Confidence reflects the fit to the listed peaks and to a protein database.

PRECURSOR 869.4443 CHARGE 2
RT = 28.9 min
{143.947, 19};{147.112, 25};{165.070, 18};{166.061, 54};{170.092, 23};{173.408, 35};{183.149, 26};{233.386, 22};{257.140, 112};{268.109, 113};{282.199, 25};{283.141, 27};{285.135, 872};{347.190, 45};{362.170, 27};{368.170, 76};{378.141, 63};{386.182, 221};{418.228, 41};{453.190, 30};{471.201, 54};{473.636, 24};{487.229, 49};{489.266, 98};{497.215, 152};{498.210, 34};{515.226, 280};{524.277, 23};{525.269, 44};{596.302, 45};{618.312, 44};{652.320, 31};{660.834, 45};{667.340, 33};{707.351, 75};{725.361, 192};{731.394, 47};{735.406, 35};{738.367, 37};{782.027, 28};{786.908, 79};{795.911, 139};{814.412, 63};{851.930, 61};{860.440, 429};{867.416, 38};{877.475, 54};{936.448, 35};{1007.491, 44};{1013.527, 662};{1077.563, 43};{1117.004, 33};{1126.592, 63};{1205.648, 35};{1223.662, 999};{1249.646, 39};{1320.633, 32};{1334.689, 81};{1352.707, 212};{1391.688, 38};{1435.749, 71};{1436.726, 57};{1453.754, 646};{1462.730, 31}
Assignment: FHTEPIPANLEAAAEK
Confidence: very high
Chemical formula: C78H120N20O25 | Monoisotopic mass: 1736.8733 Da | Mass error: +0.4 ppm | Share of listed intensity explained: 84% | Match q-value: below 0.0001 | From protein: Elongation factor G (fusA2, A0A0D8FXL9) | Position in protein: 196-211 | Residues whose order the peaks leave open: P5-I6, P7-N9
Peak annotations: y1 147.112 | a2 257.140 | int. PAN 283.141 | b2 285.135 | y3 347.190 | b3-H2O 368.170 | b3 386.182 | y4 418.228 | a4 487.229 | y5 489.266 | b4-H2O 497.215 | b4 515.226 | int. PANLE 525.269 | int. PANLEA 596.302 | y6 618.312 | b12-NH3(2+) 652.320 | b12(2+) 660.834 | b6-H2O 707.351 | b6 725.361 | y7 731.394 | y15-H2O(2+) 786.908 | y15(2+) 795.911 | prec-H2O(2+) 860.440 | b9 1007.491 | y10 1013.527 | y12-H2O 1205.648 | y12 1223.662 | y13-H2O 1334.689 | y13 1352.707 | b13 1391.688 | y14-H2O 1435.749 | y14-NH3 1436.726 | y14 1453.754 | b14 1462.730

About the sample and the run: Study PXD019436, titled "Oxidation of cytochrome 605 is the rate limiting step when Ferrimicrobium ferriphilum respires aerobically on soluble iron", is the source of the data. Sample species: Ferrimicrobium acidiphilum DSM 19497. Experimental condition: strain: DSM 19497; material: cells. The digesting enzyme was trypsin. MS/MS on Orbitrap Fusion, fragmentation by HCD.